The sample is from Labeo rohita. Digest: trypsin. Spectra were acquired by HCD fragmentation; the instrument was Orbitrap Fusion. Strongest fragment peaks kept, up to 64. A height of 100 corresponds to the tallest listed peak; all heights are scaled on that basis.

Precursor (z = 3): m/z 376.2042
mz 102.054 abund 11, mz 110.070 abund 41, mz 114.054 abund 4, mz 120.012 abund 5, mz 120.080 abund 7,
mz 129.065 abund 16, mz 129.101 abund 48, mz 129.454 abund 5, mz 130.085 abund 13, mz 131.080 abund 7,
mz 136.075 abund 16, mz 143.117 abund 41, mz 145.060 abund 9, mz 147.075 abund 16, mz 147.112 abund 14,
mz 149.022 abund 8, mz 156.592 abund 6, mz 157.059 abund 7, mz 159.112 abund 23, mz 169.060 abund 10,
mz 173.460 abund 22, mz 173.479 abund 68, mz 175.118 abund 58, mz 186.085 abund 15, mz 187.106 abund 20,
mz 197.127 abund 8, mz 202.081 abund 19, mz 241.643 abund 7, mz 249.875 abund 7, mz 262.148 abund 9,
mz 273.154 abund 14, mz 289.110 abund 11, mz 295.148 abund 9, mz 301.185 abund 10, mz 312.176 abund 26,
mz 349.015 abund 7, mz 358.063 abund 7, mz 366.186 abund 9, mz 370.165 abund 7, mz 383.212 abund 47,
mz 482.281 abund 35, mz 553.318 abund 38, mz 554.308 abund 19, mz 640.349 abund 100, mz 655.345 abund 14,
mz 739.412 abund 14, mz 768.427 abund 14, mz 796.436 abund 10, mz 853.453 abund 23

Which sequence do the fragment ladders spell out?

The 3+ precursor at m/z 376.2042 corresponds to a neutral mass of 1125.591 Da.

y fragments, read from the C-terminus, starting with one water and one proton (19.018):
y1 175.118: +156.100 = R
y2 312.176: +137.058 = H
y3 383.212: +71.036 = A
y4 482.281: +99.069 = V
y5 553.318: +71.037 = A
y6 640.349: +87.031 = S
y7 739.412: +99.063 = V
y8 796.436: +57.024 = G
y9 853.453: +57.017 = G
Subtract the last y ion from the whole peptide (MH+): 273.15 = a gap of unknown composition

From these steps alone: <273.15>GGVSAVAHR.

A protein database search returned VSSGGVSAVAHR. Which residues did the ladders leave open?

VSS weighs 273.132, for the gap of 273.15.
The whole peptide comes to 1125.589 Da, against 1125.591 measured.

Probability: 99%
Matched peaks:
mz,ion
175.12,y1
312.18,y2
156.59,y2²⁺
383.21,y3
482.28,y4
241.64,y4²⁺
553.32,y5
640.35,y6
739.41,y7
796.44,y8
853.45,y9
187.11,b2
295.15,y2-NH3
366.19,y3-NH3
370.17,b5-H2O
159.11,a2
145.06,internal SG
202.08,internal SGG
289.11,internal SSGG
110.07,immonium H